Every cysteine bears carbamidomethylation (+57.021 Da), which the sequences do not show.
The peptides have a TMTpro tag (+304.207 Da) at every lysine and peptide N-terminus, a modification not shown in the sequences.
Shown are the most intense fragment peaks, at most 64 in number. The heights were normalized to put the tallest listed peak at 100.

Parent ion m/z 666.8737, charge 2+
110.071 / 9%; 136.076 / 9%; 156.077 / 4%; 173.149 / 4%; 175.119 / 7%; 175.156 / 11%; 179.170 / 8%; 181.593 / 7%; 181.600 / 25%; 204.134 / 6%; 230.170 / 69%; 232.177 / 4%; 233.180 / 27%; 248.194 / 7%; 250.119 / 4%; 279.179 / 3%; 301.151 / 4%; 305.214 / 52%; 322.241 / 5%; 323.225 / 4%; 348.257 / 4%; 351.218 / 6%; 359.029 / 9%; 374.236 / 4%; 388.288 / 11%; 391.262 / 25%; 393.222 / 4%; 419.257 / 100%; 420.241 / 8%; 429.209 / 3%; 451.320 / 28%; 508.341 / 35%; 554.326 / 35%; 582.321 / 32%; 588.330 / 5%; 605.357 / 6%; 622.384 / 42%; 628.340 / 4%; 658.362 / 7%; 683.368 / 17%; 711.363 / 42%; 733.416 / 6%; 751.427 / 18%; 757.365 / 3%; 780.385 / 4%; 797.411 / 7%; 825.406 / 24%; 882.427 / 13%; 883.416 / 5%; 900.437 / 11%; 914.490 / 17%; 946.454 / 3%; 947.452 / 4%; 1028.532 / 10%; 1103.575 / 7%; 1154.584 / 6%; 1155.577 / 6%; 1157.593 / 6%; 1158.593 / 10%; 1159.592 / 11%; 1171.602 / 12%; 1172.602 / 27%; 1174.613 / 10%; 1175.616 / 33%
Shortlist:
  NYEGGGK: secure
Modified residues: only the fixed ones | Molecular formula: C46[13C]14H95N11[15N]4O18 | Intensity explained: 54% | Bonds covered: 5 of 6 | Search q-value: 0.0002 | Protein: Coiled-coil domain containing 168 (Ccdc168, A0A571BEV2) | Residues: 1618-1624 | Protein's organism: Mus musculus | Neutral mass: 1331.733 Da | Stretches of unproven order: none
What each peak is: [(136.076, "imm(Y)"), (305.214, "cleaved tag"), (391.262, "a1"), (419.257, "b1"), (451.320, "y1"), (508.341, "y2"), (554.326, "a2"), (582.321, "b2"), (605.357, "y4-NH3"), (622.384, "y4"), (658.362, "prec-NH3++"), (683.368, "a3"), (711.363, "b3"), (733.416, "y5-H2O"), (751.427, "y5"), (797.411, "a5"), (825.406, "b5"), (882.427, "b6"), (914.490, "y6")]

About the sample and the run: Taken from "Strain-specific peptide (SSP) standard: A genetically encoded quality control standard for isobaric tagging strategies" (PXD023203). Sample from Mus musculus. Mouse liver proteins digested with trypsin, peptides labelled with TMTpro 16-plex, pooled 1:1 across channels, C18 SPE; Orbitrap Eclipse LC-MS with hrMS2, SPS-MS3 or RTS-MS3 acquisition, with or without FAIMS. Conditions of this sample: material: liver; mixed channels: liver from 8 mouse strains (129S1/SvImJ, A/J, C57BL/6J, CAST/EiJ, NOD/ShiLtJ, NZO/HlLtJ, PWK/PhJ, WSB/EiJ). Protein cleavage by trypsin. The spectra come from Orbitrap Eclipse, and fragmentation was by HCD.